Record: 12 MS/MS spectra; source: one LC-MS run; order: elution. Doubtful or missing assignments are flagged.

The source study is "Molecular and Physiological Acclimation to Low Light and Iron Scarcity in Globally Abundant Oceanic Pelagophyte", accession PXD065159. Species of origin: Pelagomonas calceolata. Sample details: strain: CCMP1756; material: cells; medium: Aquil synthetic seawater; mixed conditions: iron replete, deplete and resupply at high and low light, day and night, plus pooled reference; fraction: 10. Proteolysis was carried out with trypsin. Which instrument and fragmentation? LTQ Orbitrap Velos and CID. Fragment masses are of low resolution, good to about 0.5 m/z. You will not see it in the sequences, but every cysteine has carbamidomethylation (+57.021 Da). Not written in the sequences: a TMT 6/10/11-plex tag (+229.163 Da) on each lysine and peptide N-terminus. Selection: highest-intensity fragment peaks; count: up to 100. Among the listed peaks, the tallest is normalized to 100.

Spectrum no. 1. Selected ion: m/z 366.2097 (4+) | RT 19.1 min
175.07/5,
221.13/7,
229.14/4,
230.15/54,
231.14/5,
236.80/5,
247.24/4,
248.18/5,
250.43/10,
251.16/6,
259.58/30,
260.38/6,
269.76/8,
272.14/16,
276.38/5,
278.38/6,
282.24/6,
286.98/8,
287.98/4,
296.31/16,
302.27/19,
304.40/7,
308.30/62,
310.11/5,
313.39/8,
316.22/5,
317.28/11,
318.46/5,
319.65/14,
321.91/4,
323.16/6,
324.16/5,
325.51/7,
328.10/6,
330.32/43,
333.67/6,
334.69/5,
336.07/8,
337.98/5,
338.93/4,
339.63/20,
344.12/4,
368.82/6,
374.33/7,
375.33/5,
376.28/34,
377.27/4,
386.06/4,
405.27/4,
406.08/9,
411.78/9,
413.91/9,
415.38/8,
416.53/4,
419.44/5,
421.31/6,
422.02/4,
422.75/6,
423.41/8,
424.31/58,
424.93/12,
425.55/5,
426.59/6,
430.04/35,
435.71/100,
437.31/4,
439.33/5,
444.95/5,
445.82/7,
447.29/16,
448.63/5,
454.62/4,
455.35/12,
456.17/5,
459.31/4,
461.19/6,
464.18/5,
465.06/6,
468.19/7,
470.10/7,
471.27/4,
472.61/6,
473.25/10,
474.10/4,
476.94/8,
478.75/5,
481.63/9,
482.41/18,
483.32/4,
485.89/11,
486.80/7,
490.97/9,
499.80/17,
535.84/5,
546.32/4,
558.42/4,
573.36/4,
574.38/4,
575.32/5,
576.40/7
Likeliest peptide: unknown

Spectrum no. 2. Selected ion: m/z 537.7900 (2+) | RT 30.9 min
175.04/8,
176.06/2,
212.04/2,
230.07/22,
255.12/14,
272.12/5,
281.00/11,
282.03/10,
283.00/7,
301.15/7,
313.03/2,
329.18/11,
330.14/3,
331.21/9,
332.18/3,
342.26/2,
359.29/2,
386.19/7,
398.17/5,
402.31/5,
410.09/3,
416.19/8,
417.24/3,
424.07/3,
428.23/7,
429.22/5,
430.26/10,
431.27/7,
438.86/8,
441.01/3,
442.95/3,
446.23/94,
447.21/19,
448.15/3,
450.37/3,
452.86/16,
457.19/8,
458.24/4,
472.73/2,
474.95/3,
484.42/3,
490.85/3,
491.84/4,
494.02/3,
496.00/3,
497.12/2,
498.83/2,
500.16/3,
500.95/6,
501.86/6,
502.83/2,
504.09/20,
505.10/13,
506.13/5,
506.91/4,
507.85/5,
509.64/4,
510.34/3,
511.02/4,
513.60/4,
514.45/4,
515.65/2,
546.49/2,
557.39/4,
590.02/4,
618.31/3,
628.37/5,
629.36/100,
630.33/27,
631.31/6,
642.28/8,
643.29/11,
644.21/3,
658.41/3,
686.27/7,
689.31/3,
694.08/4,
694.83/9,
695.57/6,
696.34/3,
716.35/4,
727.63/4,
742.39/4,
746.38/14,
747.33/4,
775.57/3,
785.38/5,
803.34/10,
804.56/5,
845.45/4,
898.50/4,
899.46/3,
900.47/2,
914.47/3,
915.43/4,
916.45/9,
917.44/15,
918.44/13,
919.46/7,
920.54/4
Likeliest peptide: VGAGDSSPR
Est. probability: 99%
Backbone bonds with an ion: 7 of 8
Fragment ions: b5 (629.36), y4 (446.23), b5 13C (630.33), y4 13C (447.21), y2-NH3 (255.12), y8 (746.38), b1 (329.18), b7 (803.34), b3 (457.19), y1 (175.04), b2 (386.19), y4-H2O (428.23), y2 (272.12), b7-H2O (785.38), b6 (716.35), y8 13C (747.33), y6 (618.31), y7 (689.31)

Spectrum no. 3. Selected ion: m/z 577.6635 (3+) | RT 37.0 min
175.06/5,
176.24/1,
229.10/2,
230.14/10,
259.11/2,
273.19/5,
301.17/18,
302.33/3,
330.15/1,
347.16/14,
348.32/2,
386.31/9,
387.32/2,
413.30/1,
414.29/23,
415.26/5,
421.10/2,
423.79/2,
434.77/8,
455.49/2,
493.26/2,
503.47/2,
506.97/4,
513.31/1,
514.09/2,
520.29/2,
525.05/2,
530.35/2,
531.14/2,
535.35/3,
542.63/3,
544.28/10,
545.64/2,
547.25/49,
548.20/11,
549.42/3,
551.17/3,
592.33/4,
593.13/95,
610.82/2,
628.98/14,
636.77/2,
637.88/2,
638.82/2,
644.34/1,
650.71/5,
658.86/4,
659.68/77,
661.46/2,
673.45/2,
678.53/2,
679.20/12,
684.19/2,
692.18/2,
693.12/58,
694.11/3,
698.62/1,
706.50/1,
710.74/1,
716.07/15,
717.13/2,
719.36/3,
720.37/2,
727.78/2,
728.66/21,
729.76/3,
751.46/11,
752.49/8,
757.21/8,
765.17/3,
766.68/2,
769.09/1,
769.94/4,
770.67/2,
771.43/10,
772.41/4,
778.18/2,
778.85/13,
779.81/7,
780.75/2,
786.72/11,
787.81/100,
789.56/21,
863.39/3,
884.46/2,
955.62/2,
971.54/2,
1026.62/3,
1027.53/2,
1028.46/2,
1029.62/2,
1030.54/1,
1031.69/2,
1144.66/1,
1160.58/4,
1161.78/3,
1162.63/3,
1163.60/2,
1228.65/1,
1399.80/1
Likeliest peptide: AIPKGSGDAEATR
Est. probability: 98%
Backbone bonds with an ion: 9 of 12
Fragment ions: b8++ (593.13), y11++ (659.68), b10++ (693.12), y5 (547.25), b2 (414.29), b11++ (728.66), b1 (301.17), y12++ (716.07), y3 (347.16), b12++ (778.85), y5 13C (548.20), a2 (386.31), b4++ (434.77), a1 (273.19), b2 13C (415.26), y1 (175.06), b6++ (506.97), b12-H2O++ (769.94), b7++ (535.35), y7 (719.36), y9 (863.39)

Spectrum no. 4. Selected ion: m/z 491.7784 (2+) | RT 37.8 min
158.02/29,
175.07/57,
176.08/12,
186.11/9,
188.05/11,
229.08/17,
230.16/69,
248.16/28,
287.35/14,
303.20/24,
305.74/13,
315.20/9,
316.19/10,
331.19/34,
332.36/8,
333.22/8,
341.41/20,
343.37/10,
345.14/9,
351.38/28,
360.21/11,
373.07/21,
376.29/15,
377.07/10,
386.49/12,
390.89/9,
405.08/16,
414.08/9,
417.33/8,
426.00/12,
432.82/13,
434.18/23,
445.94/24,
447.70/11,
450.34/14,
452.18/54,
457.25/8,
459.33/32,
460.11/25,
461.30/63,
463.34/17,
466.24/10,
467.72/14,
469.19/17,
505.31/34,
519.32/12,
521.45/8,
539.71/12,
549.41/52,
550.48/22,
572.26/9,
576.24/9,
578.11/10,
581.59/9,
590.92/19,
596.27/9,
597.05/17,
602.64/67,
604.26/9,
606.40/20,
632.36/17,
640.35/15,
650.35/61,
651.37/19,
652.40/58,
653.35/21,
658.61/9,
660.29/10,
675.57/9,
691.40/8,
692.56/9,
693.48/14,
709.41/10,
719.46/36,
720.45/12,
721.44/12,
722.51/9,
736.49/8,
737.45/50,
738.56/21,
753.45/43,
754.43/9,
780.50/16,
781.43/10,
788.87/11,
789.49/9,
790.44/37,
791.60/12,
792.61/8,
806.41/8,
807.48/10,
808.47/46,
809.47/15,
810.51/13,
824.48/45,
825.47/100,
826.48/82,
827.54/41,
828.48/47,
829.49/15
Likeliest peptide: TFATSAR
Est. probability: 95%
Backbone bonds with an ion: 6 of 6
Fragment ions: b4 (650.35), y6 (652.40), y1 (175.07), b3 (549.41), b5 (737.45), b6 (808.47), b6-H2O (790.44), b5-H2O (719.46), y5 (505.31), b1 (331.19), a1 (303.20), y4 (434.18), b3 13C (550.48), y6 13C (653.35), b5 13C (738.56), b4 13C (651.37), b4-H2O (632.36), b6 13C (809.47), a2 (450.34), b5-H2O 13C (720.45), b6-H2O 13C (791.60), y3-NH3 (316.19), y3-H2O (315.20), y3 (333.22), a3 (521.45), y4-NH3 (417.33)

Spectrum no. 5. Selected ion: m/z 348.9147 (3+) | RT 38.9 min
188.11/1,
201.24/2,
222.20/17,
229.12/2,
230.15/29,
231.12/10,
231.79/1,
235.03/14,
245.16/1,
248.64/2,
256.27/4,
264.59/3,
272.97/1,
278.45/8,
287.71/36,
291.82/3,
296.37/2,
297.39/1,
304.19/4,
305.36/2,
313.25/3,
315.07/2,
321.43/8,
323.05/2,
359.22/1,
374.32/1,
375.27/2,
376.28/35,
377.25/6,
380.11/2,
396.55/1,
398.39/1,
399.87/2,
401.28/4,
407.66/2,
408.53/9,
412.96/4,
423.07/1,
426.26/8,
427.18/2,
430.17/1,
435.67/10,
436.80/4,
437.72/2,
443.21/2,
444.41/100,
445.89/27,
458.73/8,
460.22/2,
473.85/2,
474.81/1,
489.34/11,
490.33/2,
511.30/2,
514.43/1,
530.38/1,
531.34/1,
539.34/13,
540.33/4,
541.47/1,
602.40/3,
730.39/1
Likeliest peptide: not identified

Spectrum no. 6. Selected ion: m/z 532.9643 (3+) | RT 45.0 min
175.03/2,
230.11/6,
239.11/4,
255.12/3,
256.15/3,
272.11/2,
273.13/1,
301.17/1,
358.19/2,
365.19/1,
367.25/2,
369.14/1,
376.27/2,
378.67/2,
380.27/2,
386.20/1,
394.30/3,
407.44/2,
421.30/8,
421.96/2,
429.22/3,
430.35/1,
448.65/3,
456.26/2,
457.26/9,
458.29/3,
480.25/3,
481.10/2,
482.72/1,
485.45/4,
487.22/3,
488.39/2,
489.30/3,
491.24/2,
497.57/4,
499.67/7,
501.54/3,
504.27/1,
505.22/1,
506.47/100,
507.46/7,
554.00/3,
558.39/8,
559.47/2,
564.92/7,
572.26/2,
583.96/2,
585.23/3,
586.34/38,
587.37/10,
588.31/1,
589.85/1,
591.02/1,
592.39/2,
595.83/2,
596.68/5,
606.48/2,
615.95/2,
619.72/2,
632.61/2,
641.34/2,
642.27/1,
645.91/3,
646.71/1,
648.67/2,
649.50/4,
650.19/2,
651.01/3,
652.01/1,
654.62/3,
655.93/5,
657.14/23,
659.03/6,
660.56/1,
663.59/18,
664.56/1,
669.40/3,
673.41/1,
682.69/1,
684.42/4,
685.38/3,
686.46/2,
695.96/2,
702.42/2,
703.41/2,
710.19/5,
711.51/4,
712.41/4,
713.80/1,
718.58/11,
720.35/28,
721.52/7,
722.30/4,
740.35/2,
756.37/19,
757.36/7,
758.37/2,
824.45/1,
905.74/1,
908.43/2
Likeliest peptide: AGVEVRPSWNPR
Est. probability: 99%
Backbone bonds with an ion: 6 of 11
Fragment ions: y8++ (506.47), b4 (586.34), y6 (756.37), b10++ (663.59), b4 13C (587.37), b3 (457.26), b6++ (421.30), y6 13C (757.36), b3 13C (458.29), y4 (572.26), b2 (358.19)

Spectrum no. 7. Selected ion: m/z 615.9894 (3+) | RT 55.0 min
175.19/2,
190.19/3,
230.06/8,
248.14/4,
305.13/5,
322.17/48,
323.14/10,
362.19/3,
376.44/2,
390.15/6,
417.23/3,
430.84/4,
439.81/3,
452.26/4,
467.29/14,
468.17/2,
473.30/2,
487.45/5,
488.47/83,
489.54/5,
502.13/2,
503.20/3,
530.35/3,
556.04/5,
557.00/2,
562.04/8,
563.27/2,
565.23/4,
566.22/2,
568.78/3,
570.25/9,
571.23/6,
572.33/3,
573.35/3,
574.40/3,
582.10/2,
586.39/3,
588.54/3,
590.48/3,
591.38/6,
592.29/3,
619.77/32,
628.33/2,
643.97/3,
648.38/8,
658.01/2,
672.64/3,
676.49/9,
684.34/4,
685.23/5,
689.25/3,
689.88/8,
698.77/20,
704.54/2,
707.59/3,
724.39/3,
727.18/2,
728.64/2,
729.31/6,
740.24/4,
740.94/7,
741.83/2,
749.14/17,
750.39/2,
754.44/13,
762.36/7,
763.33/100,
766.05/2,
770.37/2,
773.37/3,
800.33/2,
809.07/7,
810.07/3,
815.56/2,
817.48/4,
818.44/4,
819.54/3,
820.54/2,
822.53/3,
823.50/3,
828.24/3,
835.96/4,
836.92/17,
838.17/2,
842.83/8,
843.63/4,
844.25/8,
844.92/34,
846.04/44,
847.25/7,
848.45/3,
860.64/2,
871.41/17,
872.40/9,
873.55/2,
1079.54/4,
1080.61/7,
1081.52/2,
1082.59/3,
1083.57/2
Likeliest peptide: CLKDFDGTEFR
Est. probability: 90%
Backbone bonds with an ion: 9 of 10
Fragment ions: b9++ (763.33), b4++ (488.47), y2 (322.17), b6++ (619.77), b8++ (698.77), b10++ (836.92), y7 (871.41), y7 13C (872.40), b1 (390.15), y6 (724.39), b2 (503.20), a1 (362.19), b3 (860.64)

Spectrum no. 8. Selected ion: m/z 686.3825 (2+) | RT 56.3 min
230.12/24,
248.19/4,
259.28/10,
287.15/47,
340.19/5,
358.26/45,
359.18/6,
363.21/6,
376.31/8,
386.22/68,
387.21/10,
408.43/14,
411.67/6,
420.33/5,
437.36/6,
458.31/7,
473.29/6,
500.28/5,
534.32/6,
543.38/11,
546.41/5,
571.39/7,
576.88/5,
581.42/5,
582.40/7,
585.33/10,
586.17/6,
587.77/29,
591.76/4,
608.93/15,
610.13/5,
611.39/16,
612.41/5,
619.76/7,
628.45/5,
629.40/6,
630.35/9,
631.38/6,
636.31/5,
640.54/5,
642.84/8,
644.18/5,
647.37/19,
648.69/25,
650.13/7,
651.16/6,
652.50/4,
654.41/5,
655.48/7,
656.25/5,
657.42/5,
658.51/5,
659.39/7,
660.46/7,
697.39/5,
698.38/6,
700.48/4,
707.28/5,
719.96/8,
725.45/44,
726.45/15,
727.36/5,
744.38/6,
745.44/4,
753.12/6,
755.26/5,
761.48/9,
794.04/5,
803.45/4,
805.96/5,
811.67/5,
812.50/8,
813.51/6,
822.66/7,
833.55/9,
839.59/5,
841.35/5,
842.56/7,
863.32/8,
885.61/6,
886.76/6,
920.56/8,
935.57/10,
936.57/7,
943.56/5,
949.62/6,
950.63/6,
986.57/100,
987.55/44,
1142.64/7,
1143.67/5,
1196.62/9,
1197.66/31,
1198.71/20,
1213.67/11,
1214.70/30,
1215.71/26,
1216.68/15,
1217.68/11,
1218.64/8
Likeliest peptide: GVPQNPLFDR
Est. probability: 90%
Backbone bonds with an ion: 6 of 9
Protein match: Sulfotransferase domain-containing protein (PECAL_6P18900, A0A8J2SYF8)
Fragment ions: y8 (986.57), b2 (386.22), b1 (287.15), a2 (358.26), y8 13C (987.55), b5 (725.45), b9 (1197.66), b9 13C (1198.71), y5 (647.37), b4 (611.39), b5 13C (726.45), y9++ (543.38), a1 (259.28), b7 (935.57), b2 13C (387.21), y5-NH3 (630.35), y6 (761.48), b7 13C (936.57), y5-H2O (629.40), y6-NH3 (744.38), y3 (437.36), a5 (697.39), b4 13C (612.41)

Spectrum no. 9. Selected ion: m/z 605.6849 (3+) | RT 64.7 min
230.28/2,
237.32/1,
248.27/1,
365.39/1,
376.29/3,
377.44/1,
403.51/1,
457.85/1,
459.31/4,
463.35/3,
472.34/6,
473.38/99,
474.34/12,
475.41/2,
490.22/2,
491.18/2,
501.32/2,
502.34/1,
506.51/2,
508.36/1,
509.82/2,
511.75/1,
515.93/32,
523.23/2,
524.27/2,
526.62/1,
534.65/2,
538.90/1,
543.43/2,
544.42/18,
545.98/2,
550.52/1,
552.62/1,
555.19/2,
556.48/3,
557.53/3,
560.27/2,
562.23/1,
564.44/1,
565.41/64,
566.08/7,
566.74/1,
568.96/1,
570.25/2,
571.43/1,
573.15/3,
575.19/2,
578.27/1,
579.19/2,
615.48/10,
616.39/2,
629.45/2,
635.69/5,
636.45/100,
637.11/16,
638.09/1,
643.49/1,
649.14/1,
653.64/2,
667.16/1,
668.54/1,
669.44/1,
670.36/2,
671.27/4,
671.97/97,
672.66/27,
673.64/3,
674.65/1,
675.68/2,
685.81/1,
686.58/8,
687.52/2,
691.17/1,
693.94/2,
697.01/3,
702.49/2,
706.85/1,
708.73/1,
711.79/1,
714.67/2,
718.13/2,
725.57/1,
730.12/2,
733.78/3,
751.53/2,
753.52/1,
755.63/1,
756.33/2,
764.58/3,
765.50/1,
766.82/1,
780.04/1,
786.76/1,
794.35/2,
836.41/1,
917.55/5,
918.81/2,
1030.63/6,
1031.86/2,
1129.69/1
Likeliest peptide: AGPAFEDLVAAAPK
Est. probability: 95%
Backbone bonds with an ion: 7 of 13
Protein match: Membrane insertase YidC/Oxa/ALB C-terminal domain-containing protein (PECAL_6P00970, A0A8J2T1J6)
Fragment ions: b11++ (636.45), y2 (473.38), b12++ (671.97), b9++ (565.41), b8++ (515.93), y3 (544.42), y2 13C (474.34), y4 (615.48), y5 (686.58), b8 (1030.63), b7 (917.55), b7++ (459.31), b9-H2O++ (556.48), y1 (376.29), y4 13C (616.39), y5 13C (687.52)

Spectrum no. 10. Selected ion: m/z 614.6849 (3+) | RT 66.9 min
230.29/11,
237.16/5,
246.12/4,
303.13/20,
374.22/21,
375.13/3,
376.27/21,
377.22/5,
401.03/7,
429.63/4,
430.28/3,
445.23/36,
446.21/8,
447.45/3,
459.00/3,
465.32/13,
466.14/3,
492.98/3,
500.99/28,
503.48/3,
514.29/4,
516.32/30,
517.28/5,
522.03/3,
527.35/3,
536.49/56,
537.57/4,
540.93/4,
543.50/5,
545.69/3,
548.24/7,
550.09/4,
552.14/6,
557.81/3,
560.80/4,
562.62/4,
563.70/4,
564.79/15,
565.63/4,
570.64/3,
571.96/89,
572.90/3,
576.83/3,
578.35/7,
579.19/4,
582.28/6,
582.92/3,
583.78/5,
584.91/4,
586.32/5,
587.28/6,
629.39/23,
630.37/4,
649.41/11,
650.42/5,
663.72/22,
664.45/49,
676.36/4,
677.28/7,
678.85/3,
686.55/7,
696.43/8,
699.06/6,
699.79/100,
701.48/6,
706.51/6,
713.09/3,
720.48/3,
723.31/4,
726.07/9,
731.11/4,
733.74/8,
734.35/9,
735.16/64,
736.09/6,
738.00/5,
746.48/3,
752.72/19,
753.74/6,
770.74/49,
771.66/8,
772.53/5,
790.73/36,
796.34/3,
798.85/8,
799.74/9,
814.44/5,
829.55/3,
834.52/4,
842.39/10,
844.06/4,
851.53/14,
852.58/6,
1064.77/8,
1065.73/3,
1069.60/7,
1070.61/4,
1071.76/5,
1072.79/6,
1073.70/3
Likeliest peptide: LAGSATQAAAAALAAAGAR
Est. probability: 90%
Backbone bonds with an ion: 9 of 18
Fragment ions: b14++ (699.79), b11++ (571.96), b15++ (735.16), b10++ (536.49), b16++ (770.74), y5 (445.23), y6 (516.32), b9++ (500.99), y7 or b5 (629.39), b13++ (663.72), y4 (374.22), y3 (303.13), b8++ (465.32), y10 (842.39), b15-H2O++ (726.07), y5 13C (446.21), y6 13C (517.28), y2 (246.12), y4 13C (375.13)

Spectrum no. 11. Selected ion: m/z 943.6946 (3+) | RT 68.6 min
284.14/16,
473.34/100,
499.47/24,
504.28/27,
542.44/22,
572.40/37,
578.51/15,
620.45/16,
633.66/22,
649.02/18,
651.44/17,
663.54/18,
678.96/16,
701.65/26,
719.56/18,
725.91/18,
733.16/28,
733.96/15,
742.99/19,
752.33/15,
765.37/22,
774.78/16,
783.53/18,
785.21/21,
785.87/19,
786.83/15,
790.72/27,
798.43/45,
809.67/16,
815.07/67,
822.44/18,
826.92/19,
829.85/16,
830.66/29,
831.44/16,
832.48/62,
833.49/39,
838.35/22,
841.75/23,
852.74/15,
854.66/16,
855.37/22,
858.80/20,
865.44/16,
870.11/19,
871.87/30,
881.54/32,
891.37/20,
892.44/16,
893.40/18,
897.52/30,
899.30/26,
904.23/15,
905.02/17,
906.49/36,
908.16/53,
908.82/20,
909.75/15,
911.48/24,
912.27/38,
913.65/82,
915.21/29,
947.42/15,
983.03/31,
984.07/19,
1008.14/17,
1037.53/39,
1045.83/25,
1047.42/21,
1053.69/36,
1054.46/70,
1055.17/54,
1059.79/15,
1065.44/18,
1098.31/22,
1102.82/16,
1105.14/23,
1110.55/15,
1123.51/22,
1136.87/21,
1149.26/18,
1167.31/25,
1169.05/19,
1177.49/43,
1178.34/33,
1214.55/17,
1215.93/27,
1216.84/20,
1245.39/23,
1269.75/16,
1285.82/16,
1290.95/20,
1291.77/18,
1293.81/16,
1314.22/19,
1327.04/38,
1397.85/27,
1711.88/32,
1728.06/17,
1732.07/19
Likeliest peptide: none found

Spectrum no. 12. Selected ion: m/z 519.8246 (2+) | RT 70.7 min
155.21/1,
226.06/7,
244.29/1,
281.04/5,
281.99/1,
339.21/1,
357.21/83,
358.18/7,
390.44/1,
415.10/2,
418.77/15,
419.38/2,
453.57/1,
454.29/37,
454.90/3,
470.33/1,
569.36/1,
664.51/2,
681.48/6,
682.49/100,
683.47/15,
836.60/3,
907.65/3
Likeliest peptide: IPEIPGAL
Est. probability: 85%
Backbone bonds with an ion: 4 of 7
Protein match: Plastid lipid-associated protein/fibrillin conserved domain-containing protein (PECAL_2P07800, A0A8J2SJN0)
Fragment ions: b4 (682.49), y4 (357.21), b4 13C (683.47), y4 13C (358.18), b6 (836.60), b7 (907.65), b4-H2O (664.51), b3 (569.36)